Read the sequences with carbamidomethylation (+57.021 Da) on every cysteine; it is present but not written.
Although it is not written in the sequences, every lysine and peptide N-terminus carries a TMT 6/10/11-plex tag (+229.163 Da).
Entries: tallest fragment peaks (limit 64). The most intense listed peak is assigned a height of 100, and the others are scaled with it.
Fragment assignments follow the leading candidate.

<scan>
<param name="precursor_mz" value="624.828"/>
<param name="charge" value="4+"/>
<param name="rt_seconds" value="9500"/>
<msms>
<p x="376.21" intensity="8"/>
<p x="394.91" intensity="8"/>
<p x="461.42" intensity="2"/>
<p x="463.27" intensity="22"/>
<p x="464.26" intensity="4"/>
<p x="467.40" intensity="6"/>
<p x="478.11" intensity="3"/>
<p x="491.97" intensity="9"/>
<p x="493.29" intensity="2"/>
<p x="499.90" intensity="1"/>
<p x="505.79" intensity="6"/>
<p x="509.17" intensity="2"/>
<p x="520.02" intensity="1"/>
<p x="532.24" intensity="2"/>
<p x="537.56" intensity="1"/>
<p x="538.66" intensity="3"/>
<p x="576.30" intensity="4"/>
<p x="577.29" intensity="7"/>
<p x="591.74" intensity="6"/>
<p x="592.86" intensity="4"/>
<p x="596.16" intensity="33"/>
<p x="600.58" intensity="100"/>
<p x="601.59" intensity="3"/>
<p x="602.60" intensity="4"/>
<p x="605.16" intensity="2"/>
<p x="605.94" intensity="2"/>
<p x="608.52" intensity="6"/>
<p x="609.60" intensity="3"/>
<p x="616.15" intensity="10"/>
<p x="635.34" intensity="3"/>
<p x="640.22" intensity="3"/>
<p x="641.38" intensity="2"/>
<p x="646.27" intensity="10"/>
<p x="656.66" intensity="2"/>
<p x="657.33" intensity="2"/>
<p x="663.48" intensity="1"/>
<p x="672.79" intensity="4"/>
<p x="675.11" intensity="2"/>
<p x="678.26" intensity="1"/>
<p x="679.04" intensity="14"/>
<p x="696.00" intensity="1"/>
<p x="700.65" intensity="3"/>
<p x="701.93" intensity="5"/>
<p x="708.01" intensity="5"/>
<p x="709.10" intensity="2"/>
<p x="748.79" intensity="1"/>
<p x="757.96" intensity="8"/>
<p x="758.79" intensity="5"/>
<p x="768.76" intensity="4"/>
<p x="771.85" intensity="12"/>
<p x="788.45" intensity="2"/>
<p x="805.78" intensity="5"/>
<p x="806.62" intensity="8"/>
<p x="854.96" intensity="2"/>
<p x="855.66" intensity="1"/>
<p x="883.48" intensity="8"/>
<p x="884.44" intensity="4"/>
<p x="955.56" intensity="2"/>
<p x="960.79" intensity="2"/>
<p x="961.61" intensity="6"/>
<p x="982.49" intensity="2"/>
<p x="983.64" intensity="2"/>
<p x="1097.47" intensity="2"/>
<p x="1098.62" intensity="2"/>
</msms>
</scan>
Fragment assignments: 376.21 is y1 +K, 463.27 is y2 +S, 576.30 is y3 +L, 394.91 is y5^2+ +PD, 757.96 is y9^2+, 883.48 is b5, 982.49 is b6 +V, 491.97 is b6^2+, 1097.47 is b7 +D, 771.85 is b9^2+ +SK, 805.78 is b10-98^2+, 577.29 is a3, 600.58 is p-98^4+, 884.44 is b5 isotope
Best candidate: FDLYDVDSKS[+79.9663]PDLSK - 98%
Modifications: phosphorylation on S10
Formula: C101[13C]12H178N20[15N]3O37P
Calculated mass: 2495.2805 Da
Observed mass: 2495.283 Da
Order not fixed by the main ion series: F1-D5, S8-K9, P11-D12

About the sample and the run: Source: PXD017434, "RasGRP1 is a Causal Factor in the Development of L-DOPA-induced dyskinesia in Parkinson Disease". This one is from Mus musculus. Recorded for this sample: material: striatum; treatment: L-DOPA; extract: phosphopeptide enrichment (Fe-NTA). Digestion was done with trypsin. The instrument was Orbitrap Fusion, and the fragmentation method was CID. Fragment masses are of low resolution, good to about 0.5 m/z.